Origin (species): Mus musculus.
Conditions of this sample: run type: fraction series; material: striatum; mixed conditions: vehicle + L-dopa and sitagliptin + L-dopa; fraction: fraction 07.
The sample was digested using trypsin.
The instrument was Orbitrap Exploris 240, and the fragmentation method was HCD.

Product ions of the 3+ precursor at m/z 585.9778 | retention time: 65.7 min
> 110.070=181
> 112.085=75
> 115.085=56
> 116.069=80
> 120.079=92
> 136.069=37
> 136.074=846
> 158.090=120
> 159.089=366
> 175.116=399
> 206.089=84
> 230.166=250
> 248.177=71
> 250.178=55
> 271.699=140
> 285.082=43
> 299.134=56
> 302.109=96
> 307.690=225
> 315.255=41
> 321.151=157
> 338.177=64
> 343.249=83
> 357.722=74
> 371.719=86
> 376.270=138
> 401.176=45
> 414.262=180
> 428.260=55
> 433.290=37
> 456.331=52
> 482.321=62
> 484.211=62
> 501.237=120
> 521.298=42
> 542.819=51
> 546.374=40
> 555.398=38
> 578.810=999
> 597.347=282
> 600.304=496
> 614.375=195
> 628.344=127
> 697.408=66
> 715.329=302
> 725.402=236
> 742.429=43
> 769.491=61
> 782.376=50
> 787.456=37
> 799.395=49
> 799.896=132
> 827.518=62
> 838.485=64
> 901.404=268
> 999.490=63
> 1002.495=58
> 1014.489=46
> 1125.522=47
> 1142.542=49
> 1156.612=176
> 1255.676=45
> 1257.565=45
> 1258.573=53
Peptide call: (+229.16)-IRDQIWDVYYR (confidence 99%)
PTMs: a TMT 6/10/11-plex tag on the N-terminus; Share of listed intensity explained: 77%; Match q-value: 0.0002; Protein match: Sodium/hydrogen exchanger 5 (Slc9a5, B2RXE2); Organism: Mus musculus; Observed mass: 1754.912 Da; Residues the ladder does not order: none
Fragment assignments: y1 175.116, y2 338.177, y3 501.237, y4 600.304, y5 715.329, y6 901.404, y7 1014.489, y8 1142.542, y9 1257.565, b1 343.249, b2++ 250.178, b3 614.375, b3++ 307.690, b4 742.429, b4++ 371.719, b5++ 428.260, b6++ 521.298, b7 1156.612, b7++ 578.810, b8 1255.676, b8++ 628.344, y1-NH3 158.090, y2-NH3 321.151, y3-NH3 484.211, y8-NH3 1125.522, b2-NH3 482.321, b3-NH3 597.347, b4-NH3 725.402, b5-NH3 838.485, a1 315.255, int WD 302.109, int WDV 401.176, imm. R-NH3 112.085, imm. Y 136.074, imm. W 159.089, intact tag 230.166, y9 13C 1258.573